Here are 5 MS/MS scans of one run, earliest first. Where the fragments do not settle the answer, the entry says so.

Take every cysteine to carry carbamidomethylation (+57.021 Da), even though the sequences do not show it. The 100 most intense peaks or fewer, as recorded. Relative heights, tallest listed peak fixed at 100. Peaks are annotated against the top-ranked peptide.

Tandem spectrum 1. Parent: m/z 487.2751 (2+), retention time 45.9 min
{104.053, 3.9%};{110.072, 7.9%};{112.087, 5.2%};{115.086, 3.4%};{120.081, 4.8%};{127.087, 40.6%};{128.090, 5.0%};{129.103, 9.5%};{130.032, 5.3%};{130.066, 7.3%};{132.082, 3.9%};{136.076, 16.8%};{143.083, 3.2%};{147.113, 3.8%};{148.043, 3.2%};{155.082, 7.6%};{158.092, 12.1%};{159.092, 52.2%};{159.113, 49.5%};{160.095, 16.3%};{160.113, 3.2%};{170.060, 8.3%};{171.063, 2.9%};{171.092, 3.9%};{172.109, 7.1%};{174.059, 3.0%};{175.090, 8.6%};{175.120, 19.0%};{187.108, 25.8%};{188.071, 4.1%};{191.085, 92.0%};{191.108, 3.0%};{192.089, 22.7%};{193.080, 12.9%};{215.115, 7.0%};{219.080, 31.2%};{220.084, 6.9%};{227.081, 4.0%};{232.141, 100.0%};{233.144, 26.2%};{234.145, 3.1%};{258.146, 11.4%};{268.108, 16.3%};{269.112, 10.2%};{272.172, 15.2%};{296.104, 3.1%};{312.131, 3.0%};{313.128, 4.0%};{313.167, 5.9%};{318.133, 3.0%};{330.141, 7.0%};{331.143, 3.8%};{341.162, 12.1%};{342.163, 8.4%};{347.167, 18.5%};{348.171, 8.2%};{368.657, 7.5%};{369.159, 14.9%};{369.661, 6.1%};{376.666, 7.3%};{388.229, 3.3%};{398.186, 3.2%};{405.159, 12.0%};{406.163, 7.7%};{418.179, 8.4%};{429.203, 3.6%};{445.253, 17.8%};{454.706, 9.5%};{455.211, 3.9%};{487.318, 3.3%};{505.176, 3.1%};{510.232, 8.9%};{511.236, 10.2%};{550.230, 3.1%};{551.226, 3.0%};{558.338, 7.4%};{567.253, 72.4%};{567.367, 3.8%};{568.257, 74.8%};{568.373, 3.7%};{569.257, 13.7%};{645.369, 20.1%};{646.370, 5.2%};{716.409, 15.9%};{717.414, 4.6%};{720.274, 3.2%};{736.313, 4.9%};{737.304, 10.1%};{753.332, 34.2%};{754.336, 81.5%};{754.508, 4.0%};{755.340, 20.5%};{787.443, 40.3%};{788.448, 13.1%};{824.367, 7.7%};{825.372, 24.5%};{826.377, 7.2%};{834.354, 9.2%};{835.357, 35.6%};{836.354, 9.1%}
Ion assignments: y1+ +R 175.120; y4+ +GGV 388.229; y5+ +G 445.253; y6+ +L 558.338; y7+ +S 645.369; y8+ +A 716.409; y9+ +A 787.443; b2+ +SV 187.108; b3+ +A 258.146; y1-NH3+ 158.092; a2+ 159.113; R-NH3 immonium 112.087; y7+ isotope 646.370; y8+ isotope 717.414; y9+ isotope 788.448
Suggested sequence: SVAASLGGGVR [95%]
Molecular formula: C40H72N14O14
Precursor mass error: +0.4 ppm
Share of listed intensity explained: 17%
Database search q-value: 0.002

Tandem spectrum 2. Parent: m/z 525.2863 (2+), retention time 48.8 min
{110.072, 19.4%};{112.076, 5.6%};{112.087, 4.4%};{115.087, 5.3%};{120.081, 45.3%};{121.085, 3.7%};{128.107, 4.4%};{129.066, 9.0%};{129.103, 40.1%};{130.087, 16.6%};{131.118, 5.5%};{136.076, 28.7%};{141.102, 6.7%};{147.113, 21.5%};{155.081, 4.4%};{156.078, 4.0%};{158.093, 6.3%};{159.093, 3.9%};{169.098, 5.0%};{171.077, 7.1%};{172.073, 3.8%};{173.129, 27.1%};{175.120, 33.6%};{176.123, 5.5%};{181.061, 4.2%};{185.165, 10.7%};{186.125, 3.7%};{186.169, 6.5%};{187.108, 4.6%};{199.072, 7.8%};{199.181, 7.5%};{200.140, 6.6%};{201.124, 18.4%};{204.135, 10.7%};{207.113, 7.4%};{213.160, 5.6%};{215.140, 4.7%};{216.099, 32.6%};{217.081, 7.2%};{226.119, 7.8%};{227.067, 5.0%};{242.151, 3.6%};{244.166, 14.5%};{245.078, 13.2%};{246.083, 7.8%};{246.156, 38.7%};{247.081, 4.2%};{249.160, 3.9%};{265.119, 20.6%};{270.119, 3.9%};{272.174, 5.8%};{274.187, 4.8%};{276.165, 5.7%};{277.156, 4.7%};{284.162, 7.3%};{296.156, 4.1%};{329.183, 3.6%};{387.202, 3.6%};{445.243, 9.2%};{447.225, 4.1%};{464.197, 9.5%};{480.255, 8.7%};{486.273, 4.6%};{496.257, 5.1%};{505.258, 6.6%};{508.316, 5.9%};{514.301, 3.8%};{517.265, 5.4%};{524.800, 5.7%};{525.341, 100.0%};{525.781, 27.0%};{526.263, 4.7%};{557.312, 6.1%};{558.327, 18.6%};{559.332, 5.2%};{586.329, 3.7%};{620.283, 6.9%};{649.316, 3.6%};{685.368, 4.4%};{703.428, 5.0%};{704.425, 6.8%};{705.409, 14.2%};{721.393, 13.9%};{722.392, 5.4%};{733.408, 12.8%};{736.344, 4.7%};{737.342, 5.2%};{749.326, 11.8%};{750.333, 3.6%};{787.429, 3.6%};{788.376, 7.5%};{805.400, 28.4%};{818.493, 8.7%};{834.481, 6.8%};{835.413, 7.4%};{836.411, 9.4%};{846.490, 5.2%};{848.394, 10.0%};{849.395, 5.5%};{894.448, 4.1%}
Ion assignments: y1+ +K 147.113; y2+ +P 244.166; y4+ +SN 445.243; y5+ +I 558.327; y6+ +Y 721.393; y7+ +L 834.481; b2+ +TN 216.099; b3+ +L 329.183; y1-H2O+ 129.103; y1-NH3+ 130.087; b2-NH3+ 199.072; Y immonium 136.076; y5+ isotope 559.332; y6+ isotope 722.392
Suggested sequence: TNLYISNPK [90%]
Molecular formula: C47H76N12O15
Precursor mass error: +2.6 ppm
Share of listed intensity explained: 21%
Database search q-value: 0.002
Source protein: Fibronectin type-III domain-containing protein (A0A8R2GA49)

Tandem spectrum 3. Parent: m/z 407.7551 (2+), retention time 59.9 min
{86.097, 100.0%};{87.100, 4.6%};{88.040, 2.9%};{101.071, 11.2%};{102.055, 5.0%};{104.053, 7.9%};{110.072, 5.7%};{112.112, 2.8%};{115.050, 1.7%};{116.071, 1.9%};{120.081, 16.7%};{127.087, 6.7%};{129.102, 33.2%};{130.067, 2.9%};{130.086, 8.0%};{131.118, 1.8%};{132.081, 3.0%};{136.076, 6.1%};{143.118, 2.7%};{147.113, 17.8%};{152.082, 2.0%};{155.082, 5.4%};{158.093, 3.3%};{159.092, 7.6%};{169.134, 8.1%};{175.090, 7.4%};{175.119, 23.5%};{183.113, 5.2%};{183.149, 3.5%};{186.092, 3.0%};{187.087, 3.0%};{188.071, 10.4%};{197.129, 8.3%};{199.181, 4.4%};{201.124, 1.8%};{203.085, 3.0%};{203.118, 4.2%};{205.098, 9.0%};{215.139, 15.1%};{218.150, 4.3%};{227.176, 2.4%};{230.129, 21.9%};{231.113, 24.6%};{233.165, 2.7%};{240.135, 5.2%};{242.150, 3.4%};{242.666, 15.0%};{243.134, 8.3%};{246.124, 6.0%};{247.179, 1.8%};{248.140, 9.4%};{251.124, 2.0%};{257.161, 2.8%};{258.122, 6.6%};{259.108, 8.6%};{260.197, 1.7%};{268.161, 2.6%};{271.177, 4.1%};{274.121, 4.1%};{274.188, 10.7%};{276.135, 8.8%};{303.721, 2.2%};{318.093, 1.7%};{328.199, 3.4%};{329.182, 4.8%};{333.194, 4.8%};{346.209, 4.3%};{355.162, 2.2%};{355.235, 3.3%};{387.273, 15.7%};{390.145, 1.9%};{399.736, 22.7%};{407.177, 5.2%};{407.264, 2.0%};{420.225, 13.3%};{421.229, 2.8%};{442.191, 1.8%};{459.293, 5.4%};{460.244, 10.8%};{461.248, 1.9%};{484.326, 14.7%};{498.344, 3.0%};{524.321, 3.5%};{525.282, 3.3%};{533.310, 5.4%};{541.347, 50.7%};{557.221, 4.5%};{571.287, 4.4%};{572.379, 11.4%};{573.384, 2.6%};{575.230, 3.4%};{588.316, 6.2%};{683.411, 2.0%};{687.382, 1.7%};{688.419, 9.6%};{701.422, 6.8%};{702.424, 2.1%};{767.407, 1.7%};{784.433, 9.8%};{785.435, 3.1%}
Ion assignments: y1+ +K 147.113; y2+ +A 218.150; y3+ +Q 346.209; y4+ +L 459.293; y5+ +L 572.379; y6+ +E 701.422; b2+ +LE 243.134; y1-H2O+ 129.102; y1-NH3+ 130.086; y2-NH3+ 201.124; y3-H2O+ 328.199; y3-NH3+ 329.182; y6-H2O+ 683.411; a2+ 215.139; int(LLQ) 355.235; L/I immonium 86.097; Q immonium 101.071; E immonium 102.055; L/I immonium isotope 87.100; y5+ isotope 573.384; y6+ isotope 702.424
Suggested sequence: LELLQAK [95%]
Molecular formula: C37H67N9O11
Precursor mass error: -0.4 ppm
Share of listed intensity explained: 32%
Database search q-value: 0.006
Source protein: Branchpoint-bridging protein (A0A8R2LVJ7)

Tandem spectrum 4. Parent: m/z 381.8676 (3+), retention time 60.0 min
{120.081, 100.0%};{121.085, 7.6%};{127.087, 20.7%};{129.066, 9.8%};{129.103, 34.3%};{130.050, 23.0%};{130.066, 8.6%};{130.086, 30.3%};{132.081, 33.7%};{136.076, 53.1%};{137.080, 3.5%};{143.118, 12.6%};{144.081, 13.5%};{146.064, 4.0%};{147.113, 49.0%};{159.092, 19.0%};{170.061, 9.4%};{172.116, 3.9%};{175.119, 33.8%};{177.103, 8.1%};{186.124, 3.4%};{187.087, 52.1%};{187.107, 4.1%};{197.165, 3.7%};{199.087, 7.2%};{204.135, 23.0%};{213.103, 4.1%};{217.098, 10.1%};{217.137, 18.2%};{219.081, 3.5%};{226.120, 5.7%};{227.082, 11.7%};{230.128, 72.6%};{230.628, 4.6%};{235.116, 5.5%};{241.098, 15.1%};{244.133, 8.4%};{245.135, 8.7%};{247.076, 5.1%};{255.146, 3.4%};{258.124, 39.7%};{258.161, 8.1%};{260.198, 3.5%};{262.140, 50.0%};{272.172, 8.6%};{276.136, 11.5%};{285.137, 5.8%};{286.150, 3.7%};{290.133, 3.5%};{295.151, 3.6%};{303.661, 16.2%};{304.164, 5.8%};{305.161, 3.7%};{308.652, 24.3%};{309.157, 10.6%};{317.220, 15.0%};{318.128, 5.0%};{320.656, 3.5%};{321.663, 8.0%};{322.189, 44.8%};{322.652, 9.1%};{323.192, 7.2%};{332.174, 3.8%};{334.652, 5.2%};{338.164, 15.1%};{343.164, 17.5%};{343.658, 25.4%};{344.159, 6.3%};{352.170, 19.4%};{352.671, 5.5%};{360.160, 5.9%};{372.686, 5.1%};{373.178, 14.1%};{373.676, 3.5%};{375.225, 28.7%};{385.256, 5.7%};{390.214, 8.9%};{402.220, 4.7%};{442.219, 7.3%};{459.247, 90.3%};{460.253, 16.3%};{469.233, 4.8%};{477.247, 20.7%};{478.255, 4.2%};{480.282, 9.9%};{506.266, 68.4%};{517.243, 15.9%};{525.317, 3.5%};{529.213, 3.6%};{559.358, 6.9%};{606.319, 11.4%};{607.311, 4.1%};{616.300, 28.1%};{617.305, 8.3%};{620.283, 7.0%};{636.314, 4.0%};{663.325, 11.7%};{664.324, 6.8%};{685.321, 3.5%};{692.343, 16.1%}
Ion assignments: y1+ +K 147.113; y2+ +I 260.198; y3+ +G 317.220; y4+ +Y 480.282; b3+ +KLC 402.220; b4+ +D 517.243; y1-H2O+ 129.103; y1-NH3+ 130.086; F immonium 120.081; Y immonium 136.076; F immonium isotope 121.085; Y immonium isotope 137.080
Suggested sequence: KLCDFYGIK [90%]
Molecular formula: C53H82N12O14S
Precursor mass error: +1.4 ppm
Share of listed intensity explained: 21%
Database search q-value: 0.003
Source protein: Uncharacterized protein (A0A8R2AQY1)

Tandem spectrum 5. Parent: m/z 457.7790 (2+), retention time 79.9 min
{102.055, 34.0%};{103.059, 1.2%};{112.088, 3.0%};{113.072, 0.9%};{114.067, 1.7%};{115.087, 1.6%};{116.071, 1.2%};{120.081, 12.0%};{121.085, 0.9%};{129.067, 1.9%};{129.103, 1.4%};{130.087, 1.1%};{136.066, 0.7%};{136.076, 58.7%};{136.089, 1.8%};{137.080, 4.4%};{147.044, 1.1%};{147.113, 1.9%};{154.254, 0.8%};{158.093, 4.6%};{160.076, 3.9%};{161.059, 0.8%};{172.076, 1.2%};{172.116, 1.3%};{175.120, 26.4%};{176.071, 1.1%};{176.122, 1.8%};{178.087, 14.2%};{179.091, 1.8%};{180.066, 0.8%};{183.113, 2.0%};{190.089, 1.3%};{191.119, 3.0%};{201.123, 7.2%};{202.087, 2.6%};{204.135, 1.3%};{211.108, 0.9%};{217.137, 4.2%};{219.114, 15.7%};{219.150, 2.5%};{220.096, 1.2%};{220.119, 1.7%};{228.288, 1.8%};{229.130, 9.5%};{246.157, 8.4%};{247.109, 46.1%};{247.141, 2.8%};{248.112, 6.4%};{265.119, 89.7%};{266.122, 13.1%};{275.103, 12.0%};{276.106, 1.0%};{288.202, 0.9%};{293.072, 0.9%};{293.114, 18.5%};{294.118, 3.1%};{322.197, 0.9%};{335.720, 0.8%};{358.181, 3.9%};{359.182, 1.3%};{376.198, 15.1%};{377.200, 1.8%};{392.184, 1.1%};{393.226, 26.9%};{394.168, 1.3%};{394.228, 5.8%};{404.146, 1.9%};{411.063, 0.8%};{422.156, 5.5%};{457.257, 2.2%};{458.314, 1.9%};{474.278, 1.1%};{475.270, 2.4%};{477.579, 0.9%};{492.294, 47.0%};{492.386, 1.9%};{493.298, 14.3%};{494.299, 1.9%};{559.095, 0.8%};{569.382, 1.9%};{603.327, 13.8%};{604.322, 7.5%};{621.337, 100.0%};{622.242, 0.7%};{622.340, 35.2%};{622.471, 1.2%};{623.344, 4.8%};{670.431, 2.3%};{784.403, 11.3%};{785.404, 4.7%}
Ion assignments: no assignments
Suggested sequence: none found

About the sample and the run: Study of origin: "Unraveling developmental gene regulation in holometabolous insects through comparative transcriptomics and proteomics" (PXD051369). Origin (species): Bombyx mori. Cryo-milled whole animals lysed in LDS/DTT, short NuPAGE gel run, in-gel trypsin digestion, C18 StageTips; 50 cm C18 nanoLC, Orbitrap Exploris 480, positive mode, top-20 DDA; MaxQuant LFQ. Recorded for this sample: material: whole animal; time: pupa, day 3 post-pupation; stage: pupa. The protease used was trypsin. Spectra were recorded on Orbitrap Exploris 480 using HCD fragmentation.